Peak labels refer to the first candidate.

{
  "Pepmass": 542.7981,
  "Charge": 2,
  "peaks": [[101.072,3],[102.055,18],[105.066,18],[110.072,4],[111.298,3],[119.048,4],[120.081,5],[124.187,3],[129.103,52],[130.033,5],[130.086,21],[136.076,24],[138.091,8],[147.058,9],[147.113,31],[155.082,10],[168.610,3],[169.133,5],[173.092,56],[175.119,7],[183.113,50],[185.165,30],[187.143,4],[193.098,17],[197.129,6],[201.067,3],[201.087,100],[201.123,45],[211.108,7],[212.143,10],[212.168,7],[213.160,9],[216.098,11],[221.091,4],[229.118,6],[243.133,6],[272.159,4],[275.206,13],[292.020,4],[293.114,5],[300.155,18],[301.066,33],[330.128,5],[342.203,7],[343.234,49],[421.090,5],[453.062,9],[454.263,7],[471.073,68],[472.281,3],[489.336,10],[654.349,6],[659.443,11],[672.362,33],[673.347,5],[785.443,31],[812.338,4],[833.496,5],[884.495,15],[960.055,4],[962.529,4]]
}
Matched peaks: imm E at 102.055, y(1)-H2O at 129.103, y(1)-NH3 at 130.086, y(1) at 147.113, a(2) at 173.092, b(2) at 201.087, y(5)++ at 272.159, b(3) at 300.155, int EAE at 330.128, int EVI at 342.203, y(3) at 343.234, y(4)-H2O at 454.263, y(4) at 472.281, y(6)-H2O at 654.349, y(6) at 672.362, y(7) at 785.443, y(8) at 884.495
Top candidate: AEVIEAEPVK, very high, 99%
Theoretical neutral mass: 1083.5812 Da | Precursor error: +0.4 ppm | Intensity explained: 48% | Bond coverage: 7 of 9 | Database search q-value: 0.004 | From protein: Methionine--tRNA ligase (metG, P37465) | Species: Bacillus subtilis | Specificity: one end was not made by the enzyme | Order taken from the database: A1-E2, P8-V9

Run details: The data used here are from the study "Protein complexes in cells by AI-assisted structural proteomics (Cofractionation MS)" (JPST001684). This sample is of Bacillus subtilis subsp. subtilis str. 168 origin. The sample: strain: 168. Digestion: trypsin. The instrument used was Q Exactive.